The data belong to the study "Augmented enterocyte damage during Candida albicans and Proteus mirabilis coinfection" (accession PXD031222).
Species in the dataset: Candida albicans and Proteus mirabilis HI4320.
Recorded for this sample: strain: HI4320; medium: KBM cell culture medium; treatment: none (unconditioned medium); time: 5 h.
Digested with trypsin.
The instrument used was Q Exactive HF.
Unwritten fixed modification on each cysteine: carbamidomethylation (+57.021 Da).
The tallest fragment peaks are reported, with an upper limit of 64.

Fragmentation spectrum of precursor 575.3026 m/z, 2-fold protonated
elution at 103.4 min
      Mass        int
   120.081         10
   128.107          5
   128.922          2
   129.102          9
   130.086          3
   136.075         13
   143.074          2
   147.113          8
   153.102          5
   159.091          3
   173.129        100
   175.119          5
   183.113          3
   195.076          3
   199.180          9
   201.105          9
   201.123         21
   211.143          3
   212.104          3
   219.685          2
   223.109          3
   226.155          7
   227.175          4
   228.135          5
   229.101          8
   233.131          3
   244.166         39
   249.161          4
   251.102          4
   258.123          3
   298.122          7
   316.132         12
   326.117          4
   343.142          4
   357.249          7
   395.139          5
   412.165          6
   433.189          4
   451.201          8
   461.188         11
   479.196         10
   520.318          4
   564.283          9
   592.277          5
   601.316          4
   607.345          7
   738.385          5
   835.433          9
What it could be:
1. SLNPMSYLPK [0.99]
Formula: C52H84N12O15S | Cleavages seen: 8 of 9 | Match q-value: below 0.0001 | From protein: Lipoprotein (nlpD, B4F222) | Protein positions: 364-373
Peaks accounted for:
mz,ion
129.102,y1-H2O
130.086,y1-NH3
136.075,immonium Y
147.113,y1
173.129,a2
183.113,b2-H2O
201.105,PM-CO internal
201.123,b2
211.143,LP internal
212.104,NP internal
223.109,SY-CO internal
226.155,y2-H2O
228.135,LN internal
229.101,PM internal
244.166,y2
251.102,SY internal
298.122,PMS-H2O internal
316.132,PMS internal
343.142,NPM internal
357.249,y3
479.196,PMSY internal
520.318,y4
592.277,PMSYL internal
607.345,y5
738.385,y6
835.433,y7